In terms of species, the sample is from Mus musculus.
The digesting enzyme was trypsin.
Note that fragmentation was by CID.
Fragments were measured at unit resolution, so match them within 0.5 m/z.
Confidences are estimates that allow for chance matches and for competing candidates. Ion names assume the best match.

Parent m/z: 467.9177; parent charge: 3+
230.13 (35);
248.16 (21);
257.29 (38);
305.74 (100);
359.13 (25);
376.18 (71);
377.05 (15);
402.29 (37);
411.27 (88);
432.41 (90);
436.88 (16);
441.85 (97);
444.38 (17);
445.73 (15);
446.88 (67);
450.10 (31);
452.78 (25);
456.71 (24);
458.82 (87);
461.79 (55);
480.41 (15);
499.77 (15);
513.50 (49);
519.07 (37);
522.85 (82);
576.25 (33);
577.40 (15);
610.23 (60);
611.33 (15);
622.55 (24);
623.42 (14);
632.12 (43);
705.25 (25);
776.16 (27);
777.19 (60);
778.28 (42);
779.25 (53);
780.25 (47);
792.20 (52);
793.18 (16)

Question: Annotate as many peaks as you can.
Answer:
mz,ion
376.18,y1 +K[TMT6plex]
610.23,y3 +PH
305.74,y3^2+
519.07,b2 +[TMT6plex]-C[Carbamidomethyl]E
632.12,b3 +L
792.20,b4 +C[Carbamidomethyl]
513.50,b6^2+ +PH
359.13,y1-NH3
461.79,prec-H2O^3+
377.05,y1 isotope
611.33,y3 isotope
793.18,b4 isotope

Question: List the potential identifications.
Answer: [TMT6plex]-C[Carbamidomethyl]ELC[Carbamidomethyl]PHK[TMT6plex] (98%)

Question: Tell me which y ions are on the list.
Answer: y1 and y3.